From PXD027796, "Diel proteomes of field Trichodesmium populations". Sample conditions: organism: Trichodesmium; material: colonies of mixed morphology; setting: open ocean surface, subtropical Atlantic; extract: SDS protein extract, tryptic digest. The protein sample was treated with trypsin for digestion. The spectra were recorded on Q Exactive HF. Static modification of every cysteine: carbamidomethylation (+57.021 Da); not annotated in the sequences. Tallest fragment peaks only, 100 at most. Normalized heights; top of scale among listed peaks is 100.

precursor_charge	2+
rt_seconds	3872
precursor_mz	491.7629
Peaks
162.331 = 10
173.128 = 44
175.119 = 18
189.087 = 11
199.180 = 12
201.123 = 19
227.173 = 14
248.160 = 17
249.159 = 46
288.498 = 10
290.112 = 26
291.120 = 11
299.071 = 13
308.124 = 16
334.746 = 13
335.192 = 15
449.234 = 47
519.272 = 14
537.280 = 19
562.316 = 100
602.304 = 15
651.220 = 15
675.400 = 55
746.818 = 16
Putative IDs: {"GSYILNSTK": "99%"}
Modifications: none; Theoretical neutral mass: 981.5131 Da; Backbone bonds with an ion: 5 of 8; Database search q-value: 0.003; Measured neutral mass: 981.511 Da; Stretches of unproven order: G1-Y3, T8-K9
Explained peaks: int. ST (189.087), int. IL-CO (199.180), int. IL (227.173), y2 (248.160), b3-H2O (290.112), b3 (308.124), y3 (335.192), y4 (449.234), y5 (562.316), y6 (675.400)